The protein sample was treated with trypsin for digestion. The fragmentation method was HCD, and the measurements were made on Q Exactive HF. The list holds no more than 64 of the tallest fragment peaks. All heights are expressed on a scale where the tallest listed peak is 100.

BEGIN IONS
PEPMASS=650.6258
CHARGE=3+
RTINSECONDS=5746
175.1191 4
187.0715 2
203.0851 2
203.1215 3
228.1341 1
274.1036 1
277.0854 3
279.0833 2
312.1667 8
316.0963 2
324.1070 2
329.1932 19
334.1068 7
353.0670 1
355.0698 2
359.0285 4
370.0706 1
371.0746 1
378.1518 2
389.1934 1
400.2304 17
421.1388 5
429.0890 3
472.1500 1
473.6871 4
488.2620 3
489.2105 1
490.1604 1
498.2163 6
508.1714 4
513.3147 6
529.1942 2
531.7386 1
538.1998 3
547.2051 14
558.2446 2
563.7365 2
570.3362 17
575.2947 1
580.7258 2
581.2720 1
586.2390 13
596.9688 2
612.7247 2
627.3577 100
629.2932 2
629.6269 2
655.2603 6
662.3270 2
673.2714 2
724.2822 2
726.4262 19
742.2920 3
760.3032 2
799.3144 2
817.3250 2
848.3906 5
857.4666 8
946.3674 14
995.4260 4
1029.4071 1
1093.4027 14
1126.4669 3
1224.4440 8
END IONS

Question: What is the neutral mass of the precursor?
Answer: Neutral mass = 3 × (m/z − 1.00728) = 1948.856 Da.

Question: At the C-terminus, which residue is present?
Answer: The residue is arginine (R).

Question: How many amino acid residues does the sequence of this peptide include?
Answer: 18 residues.

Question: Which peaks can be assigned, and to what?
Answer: 175.1191 = y1+ +R, 329.1932 = y3+ +PG, 400.2304 = y4+ +A, 513.3147 = y5+ +L, 570.3362 = y6+ +G, 627.3577 = y7+ +G, 726.4262 = y8+ +V, 857.4666 = y9+ +M, 324.1070 = b2+ +RS(+79.97), 586.2390 = b4+ +YV, 673.2714 = b5+ +S, 760.3032 = b6+ +S, 817.3250 = b7+ +G, 946.3674 = b8+ +E, 473.6871 = b8++, 1093.4027 = b9+ +M(+15.99), 547.2051 = b9++, 1224.4440 = b10+ +M, 612.7247 = b10++, 312.1667 = y3-NH3+, 389.1934 = b3-H3PO4+, 488.2620 = b4-H3PO4+, 575.2947 = b5-H3PO4+, 655.2603 = b5-H2O+, 662.3270 = b6-H3PO4+, 742.2920 = b6-H2O+, 799.3144 = b7-H2O+, 848.3906 = b8-H3PO4+, 995.4260 = b9-H3PO4+, 1029.4071 = b9-CH4SO+, 498.2163 = b9-H3PO4++, 538.1998 = b9-H2O++, 1126.4669 = b10-H3PO4+, 563.7365 = b10-H3PO4++, 558.2446 = a4+, 629.2932 = precursor-CH4SO+++, 187.0715 = internal GE, 228.1341 = internal GGL, 274.1036 = internal SGE, 277.0854 = internal EM(+15.99), 279.0833 = internal M(+15.99)M, 316.0963 = internal GEM(+15.99)-H2O, 334.1068 = internal GEM(+15.99), 378.1518 = internal M(+15.99)MV, 421.1388 = internal SGEM(+15.99), 629.6269 = precursor-CH4SO+++ 13C

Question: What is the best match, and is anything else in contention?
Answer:
  RS(+79.97)YVSSGEM(+15.99)MVGGLAPGR, probability 99%

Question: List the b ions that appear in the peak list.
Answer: b2, b4, b5, b6, b7, b8, b9 and b10.

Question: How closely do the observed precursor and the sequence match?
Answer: Error +1.0 ppm vs. calculated m/z 650.6252.

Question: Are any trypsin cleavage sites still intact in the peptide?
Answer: Number missed: 1, directly after R1.

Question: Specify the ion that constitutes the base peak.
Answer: At m/z 627.3577 the ion is y7+, which denotes the last 7 residues (GGLAPGR), charge 1+.